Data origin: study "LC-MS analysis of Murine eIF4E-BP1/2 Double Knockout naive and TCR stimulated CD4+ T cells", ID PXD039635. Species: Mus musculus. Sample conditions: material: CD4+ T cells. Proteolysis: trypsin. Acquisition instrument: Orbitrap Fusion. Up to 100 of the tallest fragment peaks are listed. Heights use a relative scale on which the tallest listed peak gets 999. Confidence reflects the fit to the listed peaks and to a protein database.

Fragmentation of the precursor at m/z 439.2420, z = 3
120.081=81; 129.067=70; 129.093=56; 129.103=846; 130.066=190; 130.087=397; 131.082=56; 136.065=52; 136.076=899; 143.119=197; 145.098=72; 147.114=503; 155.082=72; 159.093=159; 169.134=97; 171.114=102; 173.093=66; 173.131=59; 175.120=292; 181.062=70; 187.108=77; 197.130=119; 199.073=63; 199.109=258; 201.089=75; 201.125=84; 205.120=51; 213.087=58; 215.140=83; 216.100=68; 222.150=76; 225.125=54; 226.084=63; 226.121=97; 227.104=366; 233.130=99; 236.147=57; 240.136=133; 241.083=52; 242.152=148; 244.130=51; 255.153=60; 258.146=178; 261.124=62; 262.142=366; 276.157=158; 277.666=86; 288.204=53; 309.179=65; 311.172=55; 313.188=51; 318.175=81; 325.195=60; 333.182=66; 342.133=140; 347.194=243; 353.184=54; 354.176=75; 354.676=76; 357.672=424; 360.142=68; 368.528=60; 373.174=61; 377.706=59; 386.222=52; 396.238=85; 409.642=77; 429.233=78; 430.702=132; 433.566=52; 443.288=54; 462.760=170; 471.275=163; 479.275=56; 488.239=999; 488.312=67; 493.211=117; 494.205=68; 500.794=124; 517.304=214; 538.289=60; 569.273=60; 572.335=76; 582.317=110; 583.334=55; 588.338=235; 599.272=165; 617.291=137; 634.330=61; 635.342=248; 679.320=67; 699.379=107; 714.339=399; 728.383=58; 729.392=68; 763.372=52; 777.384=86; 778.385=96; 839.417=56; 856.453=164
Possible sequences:
#1 RKWEQAGIAEK 0.99
Modifications: none
Theoretical neutral mass: 1314.7044 Da
Error: -0.2 ppm
Intensity explained: 29%
Measured neutral mass: 1314.704 Da
Order taken from the database: R1-W3, E4-Q5
Annotation:
* 129.10 = y1-H2O
* 130.07 = y2-NH3++
* 130.09 = y1-NH3
* 147.11 = y1
* 159.09 = W immonium
* 236.15 = b3++
* 242.15 = internal AGI
* 258.15 = y2-H2O
* 276.16 = y2
* 313.19 = internal AGIA
* 347.19 = y3
* 433.57 = precursor-NH3+++
* 443.29 = a3
* 517.30 = y5
* 582.32 = b4-H2O
* 588.34 = y6
* 699.38 = y7-NH3
* 728.38 = b5
* 839.42 = b7-NH3
* 856.45 = b7